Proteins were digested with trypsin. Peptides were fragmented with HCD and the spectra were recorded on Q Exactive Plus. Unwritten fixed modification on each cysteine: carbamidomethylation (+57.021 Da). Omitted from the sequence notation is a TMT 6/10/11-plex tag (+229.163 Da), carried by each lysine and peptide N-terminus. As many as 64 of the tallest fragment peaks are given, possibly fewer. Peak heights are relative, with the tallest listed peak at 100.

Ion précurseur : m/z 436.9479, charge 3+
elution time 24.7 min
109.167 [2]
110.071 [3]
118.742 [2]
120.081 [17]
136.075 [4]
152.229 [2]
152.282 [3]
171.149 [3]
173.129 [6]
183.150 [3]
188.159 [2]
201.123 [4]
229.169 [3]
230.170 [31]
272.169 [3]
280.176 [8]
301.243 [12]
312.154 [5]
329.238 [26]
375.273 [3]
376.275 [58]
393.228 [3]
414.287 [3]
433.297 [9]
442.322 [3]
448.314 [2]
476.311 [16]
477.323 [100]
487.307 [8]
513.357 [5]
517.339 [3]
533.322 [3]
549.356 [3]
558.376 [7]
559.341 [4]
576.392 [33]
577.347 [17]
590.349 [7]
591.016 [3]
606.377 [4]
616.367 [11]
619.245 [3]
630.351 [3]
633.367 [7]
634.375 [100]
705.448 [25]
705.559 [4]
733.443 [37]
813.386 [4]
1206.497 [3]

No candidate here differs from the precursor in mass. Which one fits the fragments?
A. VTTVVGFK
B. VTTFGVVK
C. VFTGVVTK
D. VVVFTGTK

VFTGVVTK, option C. Number of matched b and y ions: 2 for A, 2 for B, 7 for C and 3 for D.

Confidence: 99%
Fragment ions:
ion	m/z
y1 +K	376.275
y2 +T	477.323
y3 +V	576.392
b1 +V	329.238
b2 +F	476.311
b4 +TG	634.375
b5 +V	733.443
y3-H2O	558.376
b3-H2O	559.341
b4-H2O	616.367
a1	301.243
a2	448.314
a3	549.356
a4	606.377
a5	705.448
int(VT-CO)	173.129
int(VT)	201.123
immonium F	120.081
intact tag	230.170